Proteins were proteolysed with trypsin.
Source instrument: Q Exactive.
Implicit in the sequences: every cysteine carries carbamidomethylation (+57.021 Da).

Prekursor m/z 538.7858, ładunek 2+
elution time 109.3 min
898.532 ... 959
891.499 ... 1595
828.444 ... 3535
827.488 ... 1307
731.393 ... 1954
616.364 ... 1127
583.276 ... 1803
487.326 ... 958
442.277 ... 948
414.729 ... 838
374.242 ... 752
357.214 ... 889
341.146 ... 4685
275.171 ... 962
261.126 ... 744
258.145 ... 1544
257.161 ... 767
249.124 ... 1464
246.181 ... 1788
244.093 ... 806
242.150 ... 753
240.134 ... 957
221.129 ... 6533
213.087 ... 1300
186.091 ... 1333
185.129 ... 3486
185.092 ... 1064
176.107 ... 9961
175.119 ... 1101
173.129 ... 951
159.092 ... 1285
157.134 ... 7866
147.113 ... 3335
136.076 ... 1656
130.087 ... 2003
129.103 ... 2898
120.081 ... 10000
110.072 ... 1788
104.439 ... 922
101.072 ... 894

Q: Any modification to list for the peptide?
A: No, none to report.

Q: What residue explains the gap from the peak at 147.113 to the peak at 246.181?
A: Difference 99.068, in line with valine (V) (residue mass 99.068).

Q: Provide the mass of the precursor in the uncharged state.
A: First m/z − 1.00728, then × 2: 1075.557 Da.

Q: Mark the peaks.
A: {"y1 +K": 147.113, "y2 +V": 246.181, "y5 +QIE": 616.364, "y6 +D": 731.393, "y7 +P": 828.444, "y7++": 414.729, "b2 +FT": 249.124, "y1-H2O": 129.103, "y1-NH3": 130.087, "y3-H2O": 357.214, "a2": 221.129, "int. PDQ": 341.146, "int. PDQIE": 583.276, "imm. Q": 101.072, "imm. F": 120.081}

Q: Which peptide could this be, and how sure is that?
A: FTPDQIEVK (confidence 0.99)
Looks chimeric with: LAGSLM[Oxidation]LVQK [z=2] - b2 185.129, b3 242.150, y2 275.171, y3 374.242, y4 487.326, y8 891.499